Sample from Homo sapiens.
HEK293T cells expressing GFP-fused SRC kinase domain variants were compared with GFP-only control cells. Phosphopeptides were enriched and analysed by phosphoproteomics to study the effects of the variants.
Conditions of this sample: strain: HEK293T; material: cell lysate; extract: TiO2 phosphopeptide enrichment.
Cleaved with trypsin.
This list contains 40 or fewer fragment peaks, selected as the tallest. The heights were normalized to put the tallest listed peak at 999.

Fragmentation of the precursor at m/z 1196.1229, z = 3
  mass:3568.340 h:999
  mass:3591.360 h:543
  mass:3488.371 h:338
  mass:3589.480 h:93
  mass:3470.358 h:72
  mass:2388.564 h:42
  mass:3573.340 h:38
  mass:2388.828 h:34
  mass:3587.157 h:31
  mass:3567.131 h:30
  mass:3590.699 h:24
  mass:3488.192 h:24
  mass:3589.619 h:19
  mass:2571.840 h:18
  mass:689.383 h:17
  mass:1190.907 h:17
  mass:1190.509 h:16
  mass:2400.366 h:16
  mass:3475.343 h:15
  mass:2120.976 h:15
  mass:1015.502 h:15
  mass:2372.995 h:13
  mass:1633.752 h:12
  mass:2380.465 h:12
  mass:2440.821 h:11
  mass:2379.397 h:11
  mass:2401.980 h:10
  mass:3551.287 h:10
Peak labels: y6 (689.383); y9 +PND (1015.502); y14 (1633.752); b20 (2440.821); b21 +M (2571.840)
Peptide matches:
1. EGEET(ph)EGS(ph)EEDDKENDKTEEMPNDSVLENK (prob. 40%)
2. EGEET(ph)EGSEEDDKENDKT(ph)EEMPNDSVLENK (prob. 10%)
3. EGEETEGS(ph)EEDDKENDKT(ph)EEMPNDSVLENK (prob. 10%)
4. something else (prob. 40%)